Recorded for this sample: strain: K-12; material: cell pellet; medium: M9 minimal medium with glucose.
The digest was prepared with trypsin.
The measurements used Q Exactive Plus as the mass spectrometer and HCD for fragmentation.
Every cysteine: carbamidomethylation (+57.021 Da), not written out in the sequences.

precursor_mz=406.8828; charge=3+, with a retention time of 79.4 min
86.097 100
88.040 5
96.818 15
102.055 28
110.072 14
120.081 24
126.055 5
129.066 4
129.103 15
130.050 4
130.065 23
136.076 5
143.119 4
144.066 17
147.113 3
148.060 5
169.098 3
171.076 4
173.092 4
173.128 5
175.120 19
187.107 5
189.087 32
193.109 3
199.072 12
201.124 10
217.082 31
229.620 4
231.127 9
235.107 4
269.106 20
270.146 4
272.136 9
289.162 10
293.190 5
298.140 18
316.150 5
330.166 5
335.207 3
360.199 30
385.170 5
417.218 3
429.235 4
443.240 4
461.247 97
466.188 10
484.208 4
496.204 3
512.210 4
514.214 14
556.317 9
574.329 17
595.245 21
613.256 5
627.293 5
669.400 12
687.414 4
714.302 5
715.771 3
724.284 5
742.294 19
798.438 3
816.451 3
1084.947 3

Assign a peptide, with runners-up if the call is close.
DTVSELLTANR
ID confidence: high

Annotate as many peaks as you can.
175.12 y1; 289.16 y2; 360.20 y3; 461.25 y4; 231.13 y4(2+); 574.33 y5; 687.41 y6; 816.45 y7; 217.08 b2; 316.15 b3; 272.14 y2-NH3; 443.24 y4-H2O; 556.32 y5-H2O; 669.40 y6-H2O; 335.21 y6-H2O(2+); 199.07 b2-H2O; 298.14 b3-H2O; 385.17 b4-H2O; 514.21 b5-H2O; 627.29 b6-H2O; 88.04 a1; 189.09 a2; 169.10 internal VS-H2O; 173.09 internal TA; 173.13 internal TV-CO; 187.11 internal VS; 201.12 internal TV; 330.17 internal SEL; 429.24 internal VSEL; 86.10 imm. L/I; 102.06 imm. E

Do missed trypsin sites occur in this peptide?
No missed sites.

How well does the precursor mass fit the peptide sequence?
The error is +1.1 ppm, given a calculated m/z of 406.8823.

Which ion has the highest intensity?
mz=86.097; ion=imm. L/I; description=the immonium ion of leucine or isoleucine